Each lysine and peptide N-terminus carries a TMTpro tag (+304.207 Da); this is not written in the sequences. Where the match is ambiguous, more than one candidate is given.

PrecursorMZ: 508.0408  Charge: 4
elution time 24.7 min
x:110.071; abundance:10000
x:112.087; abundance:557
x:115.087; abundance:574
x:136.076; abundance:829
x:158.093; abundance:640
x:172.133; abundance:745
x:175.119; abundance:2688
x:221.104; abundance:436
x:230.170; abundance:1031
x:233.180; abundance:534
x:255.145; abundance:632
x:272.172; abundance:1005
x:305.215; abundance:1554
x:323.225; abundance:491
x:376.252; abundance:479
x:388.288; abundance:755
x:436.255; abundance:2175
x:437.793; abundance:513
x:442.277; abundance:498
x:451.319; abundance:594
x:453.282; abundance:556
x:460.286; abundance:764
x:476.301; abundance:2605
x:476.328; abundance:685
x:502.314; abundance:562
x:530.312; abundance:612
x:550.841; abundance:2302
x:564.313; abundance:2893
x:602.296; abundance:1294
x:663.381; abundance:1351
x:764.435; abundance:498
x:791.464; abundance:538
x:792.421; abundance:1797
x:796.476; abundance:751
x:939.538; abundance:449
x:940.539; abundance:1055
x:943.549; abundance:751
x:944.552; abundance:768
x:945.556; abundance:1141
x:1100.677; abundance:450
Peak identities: 175.12 [y1], 272.17 [y2], 442.28 [y4], 437.79 [y5++], 502.31 [y6++], 1100.68 [y7], 550.84 [y7++], 436.26 [b1], 564.31 [b2], 663.38 [b3], 792.42 [b4], 158.09 [y1-NH3], 255.15 [y2-NH3], 764.44 [a4], 110.07 [H immonium], 112.09 [R-NH3 immonium], 305.22 [whole tag]
Best candidate: MQVEHPEKAVPR
Confidence: 99%
PTMs: only the fixed ones; Theoretical neutral mass: 2028.1436 Da; Intensity explained: 62%; Protein match: Procollagen galactosyltransferase 1 (COLGALT1, Q8NBJ5); Position in protein: 472-483; Taxon: Homo sapiens; Neutral mass: 2028.134 Da; Order not fixed by the main ion series: A9-V10

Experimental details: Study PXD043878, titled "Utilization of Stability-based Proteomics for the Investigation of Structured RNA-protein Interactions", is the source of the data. Derived from Homo sapiens. The proteins had been digested by trypsin. Acquired on Orbitrap Exploris 480 with HCD.